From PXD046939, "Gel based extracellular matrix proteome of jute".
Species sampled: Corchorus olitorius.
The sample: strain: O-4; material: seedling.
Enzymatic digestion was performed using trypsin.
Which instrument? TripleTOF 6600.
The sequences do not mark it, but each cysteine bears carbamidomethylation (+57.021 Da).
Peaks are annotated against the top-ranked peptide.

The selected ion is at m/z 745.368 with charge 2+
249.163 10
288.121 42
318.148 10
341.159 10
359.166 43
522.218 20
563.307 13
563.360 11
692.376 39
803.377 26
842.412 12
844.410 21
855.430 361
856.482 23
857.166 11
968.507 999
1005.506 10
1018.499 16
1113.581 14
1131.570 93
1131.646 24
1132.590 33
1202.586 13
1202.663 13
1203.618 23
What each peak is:
m/z 692.38: y5
m/z 855.43: y6 +Y
m/z 968.51: y7 +I
m/z 1131.57: y8 +Y
m/z 1202.59: y9 +A
m/z 288.12: b3 +SAE
m/z 359.17: b4 +A
m/z 522.22: b5 +Y
m/z 1113.58: y8-H2O
m/z 341.16: b4-H2O
m/z 1132.59: y8 iso1
Top candidate: SAEAYIYEFIQR
Conf.: probable
Calculated monoisotopic mass: 1488.7249 Da
Explained intensity: 88%
Cleavages seen: 5 of 11
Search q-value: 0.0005
Protein match: UDP-glucuronosyl/UDP-glucosyltransferase (COLO4_19139, A0A1R3J6P1)
Protein positions: 83-94
Taxon: Corchorus olitorius
Neutral mass: 1488.721 Da